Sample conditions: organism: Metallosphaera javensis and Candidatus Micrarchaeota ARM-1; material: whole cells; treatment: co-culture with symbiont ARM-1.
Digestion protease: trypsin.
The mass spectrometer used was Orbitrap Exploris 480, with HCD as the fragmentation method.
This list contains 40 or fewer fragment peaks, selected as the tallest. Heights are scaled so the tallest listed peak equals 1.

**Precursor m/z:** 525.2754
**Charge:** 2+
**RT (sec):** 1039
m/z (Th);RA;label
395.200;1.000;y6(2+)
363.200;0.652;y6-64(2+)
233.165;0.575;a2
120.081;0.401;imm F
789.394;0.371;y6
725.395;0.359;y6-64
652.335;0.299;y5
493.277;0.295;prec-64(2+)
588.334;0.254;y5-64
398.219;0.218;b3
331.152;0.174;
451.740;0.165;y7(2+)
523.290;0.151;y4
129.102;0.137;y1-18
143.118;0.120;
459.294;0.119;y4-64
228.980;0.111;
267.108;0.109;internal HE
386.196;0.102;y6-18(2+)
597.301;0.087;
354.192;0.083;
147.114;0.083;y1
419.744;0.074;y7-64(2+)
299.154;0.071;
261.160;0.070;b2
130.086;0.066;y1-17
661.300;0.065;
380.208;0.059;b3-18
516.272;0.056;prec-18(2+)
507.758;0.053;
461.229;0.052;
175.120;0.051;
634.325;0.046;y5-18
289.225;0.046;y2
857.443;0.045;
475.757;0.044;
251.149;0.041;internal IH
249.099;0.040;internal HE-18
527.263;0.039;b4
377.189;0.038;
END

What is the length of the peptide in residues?
Number of residues: 8.

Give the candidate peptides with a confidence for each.
FIHESM(+15.99)K(+14.02)K
Estimated probability: 0.90

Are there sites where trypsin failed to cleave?
No, none.

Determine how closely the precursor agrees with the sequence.
Calculation gives m/z 525.2761, hence an error of -1.2 ppm.